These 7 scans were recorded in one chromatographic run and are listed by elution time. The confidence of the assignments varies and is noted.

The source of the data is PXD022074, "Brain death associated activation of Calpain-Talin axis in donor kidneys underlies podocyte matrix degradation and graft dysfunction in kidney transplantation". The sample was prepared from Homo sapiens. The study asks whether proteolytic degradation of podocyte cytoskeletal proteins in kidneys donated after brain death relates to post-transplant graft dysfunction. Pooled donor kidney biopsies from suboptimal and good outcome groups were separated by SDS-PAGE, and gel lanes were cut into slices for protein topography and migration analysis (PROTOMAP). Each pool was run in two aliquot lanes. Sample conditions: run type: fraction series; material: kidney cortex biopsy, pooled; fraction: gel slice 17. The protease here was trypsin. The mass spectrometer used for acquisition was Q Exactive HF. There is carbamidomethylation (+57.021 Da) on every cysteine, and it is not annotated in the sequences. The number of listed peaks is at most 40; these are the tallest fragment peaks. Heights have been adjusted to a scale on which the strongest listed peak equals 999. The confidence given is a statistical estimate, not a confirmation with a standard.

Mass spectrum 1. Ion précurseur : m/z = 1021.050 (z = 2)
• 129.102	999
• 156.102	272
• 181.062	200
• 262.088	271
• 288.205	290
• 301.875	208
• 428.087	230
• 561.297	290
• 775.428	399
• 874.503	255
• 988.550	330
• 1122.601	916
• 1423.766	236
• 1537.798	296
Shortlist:
1) IKNM[+15.9949]NSTLTFVTLSGELR picked at isotope +1, strong, 85%
Chemical formula: C88H150N24O29S; Share of listed intensity explained: 52%; Order taken from the database: I1-M4, S6-L8, T9-F10, T12-L13, S14-E16, L17-R18
Peak identities: 288.205 (y2), 561.297 (y5), 775.428 (y7), 874.503 (y8), 1122.601 (y10), 1423.766 (y13), 1537.798 (y14)

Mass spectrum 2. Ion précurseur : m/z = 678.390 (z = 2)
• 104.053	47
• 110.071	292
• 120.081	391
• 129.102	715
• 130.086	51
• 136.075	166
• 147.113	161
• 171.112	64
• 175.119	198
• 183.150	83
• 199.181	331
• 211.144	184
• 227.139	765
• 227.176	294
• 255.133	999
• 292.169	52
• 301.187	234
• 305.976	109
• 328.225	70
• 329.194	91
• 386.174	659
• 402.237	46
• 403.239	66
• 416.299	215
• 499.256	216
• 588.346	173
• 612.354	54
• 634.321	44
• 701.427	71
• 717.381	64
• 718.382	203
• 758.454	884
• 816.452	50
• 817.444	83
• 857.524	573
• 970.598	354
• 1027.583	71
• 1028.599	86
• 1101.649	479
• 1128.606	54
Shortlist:
1) [+26.0157]-EVMLVGIGDKIR, strong, 90%
Share of listed intensity explained: 58%; Order taken from the database: E1-V2, G8-D9, K10-I11
Peak identities: 104.053 (M immonium), 171.112 (internal-GI), 175.119 (y1), 227.139 (a2), 255.133 (b2), 386.174 (b3), 416.299 (y3), 499.256 (b4), 588.346 (y5), 701.427 (y6), 758.454 (y7), 857.524 (y8), 970.598 (y9), 1101.649 (y10)

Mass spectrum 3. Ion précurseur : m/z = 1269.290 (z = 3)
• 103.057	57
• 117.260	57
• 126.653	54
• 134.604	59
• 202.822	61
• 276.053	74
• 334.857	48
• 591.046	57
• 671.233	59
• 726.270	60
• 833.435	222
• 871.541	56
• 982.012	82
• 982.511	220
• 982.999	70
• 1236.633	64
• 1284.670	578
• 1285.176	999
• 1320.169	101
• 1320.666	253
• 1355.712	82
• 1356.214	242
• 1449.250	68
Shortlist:
1) FQASEEESWAAPPPVSQPPPCN[+0.9840]RLPPELFEQLR picked at isotope +1, weak, 45%
2) FQASEEESWAAPPPVSQPPPCNRLPPELFEQ[+0.9840]LR picked at isotope +1, very weak, 10%
Peak identities, taking the likeliest candidate: 982.511 (y16^2), 1236.633 (y21^2), 1285.176 (y22^2), 1320.666 (y23^2), 1356.214 (y24^2), 1449.250 (y25^2)

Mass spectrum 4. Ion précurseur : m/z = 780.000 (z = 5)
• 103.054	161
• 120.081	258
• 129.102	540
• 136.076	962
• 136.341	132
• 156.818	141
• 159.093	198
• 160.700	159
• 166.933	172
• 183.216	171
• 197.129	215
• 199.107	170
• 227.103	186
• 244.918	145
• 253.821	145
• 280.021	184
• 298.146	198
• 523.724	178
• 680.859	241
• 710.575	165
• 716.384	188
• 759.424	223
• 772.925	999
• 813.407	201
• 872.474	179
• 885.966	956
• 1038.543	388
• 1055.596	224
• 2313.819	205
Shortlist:
1) RLDDSLLYLRDALPEYSTFDVNMKPVVQEPNQK picked at isotope +2, weak, 45%
2) RLDDSLLYLRDALPEYSTFDVN[+0.9840]MKPVVQEPNQK picked at isotope +1, very weak, 15%
Either deamidation, or the instrument picked a heavier isotope.
Peak identities, taking the likeliest candidate: 120.081 (F immonium), 129.102 (y1-18), 136.076 (Y immonium), 197.129 (internal-PV), 680.859 (b11^2), 716.384 (b12^2), 772.925 (b13^2), 813.407 (y14^2), 885.966 (b15^2), 1038.543 (y9)

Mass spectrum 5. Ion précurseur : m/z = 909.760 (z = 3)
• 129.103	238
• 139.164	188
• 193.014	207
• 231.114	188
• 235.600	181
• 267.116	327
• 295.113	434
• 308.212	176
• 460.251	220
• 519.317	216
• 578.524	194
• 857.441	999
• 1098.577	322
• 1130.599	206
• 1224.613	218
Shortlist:
1) M[+15.9949]FTAGIDLMDMASDILQPKGDDVAR picked at isotope +1, weak, 45%
2) M[+15.9949]FTAGIDLMDMASDILQ[+0.9840]PKGDDVAR, very weak, 10%
Either deamidation, or the instrument picked a heavier isotope.
Peak identities, taking the likeliest candidate: 231.114 (b2-64), 267.116 (a2), 295.113 (b2), 460.251 (y4), 857.441 (y8), 1098.577 (y10)

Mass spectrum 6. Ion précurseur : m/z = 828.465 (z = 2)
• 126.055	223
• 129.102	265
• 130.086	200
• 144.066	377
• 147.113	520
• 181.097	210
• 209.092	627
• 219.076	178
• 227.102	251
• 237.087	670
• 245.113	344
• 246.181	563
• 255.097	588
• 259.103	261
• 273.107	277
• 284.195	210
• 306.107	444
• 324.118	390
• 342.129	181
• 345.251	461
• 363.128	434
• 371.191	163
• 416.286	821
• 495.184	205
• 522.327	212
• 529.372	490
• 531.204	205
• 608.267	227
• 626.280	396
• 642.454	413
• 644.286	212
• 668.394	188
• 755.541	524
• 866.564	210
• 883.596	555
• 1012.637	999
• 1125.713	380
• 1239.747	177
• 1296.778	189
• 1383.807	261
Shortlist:
1) [+42.0106]-ETSGNLEQLLLAVVK, strong, 85%
Chemical formula: C73H126N18O25; Share of listed intensity explained: 71%; Order taken from the database: E1-T2
Peak identities: 129.102 (y1-18), 130.086 (y1-17), 144.066 (a1), 147.113 (y1), 245.113 (a2), 246.181 (y2), 255.097 (b2-18), 259.103 (internal-SGN), 273.107 (b2), 284.195 (internal-LAV), 342.129 (b3-18), 345.251 (y3), 371.191 (internal-LEQ), 416.286 (y4), 529.372 (y5), 531.204 (b5), 626.280 (b6-18), 642.454 (y6), 644.286 (b6), 755.541 (y7), 866.564 (y8-17), 883.596 (y8), 1012.637 (y9), 1125.713 (y10), 1239.747 (y11), 1296.778 (y12), 1383.807 (y13)

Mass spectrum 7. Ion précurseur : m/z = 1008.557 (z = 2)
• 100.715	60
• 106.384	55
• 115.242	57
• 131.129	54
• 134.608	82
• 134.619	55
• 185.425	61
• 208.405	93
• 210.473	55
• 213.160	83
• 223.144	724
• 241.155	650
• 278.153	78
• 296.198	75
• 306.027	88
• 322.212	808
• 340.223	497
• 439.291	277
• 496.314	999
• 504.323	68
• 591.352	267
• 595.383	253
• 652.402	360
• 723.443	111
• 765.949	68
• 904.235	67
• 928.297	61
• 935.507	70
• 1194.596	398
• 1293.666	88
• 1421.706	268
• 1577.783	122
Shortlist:
1) [+26.0157]-ITVVGVGAVGMACAISILMK, strong, 90%
Share of listed intensity explained: 81%; Order taken from the database: I1-T2, G10-A12, C13-I15, M19-K20
Peak identities: 213.160 (a2), 223.144 (b2-18), 241.155 (b2), 278.153 (y2), 322.212 (b3-18), 340.223 (b3), 439.291 (b4), 496.314 (b5), 504.323 (y4), 591.352 (y5), 595.383 (b6), 652.402 (b7), 723.443 (b8), 935.507 (y8), 1194.596 (y11), 1293.666 (y12)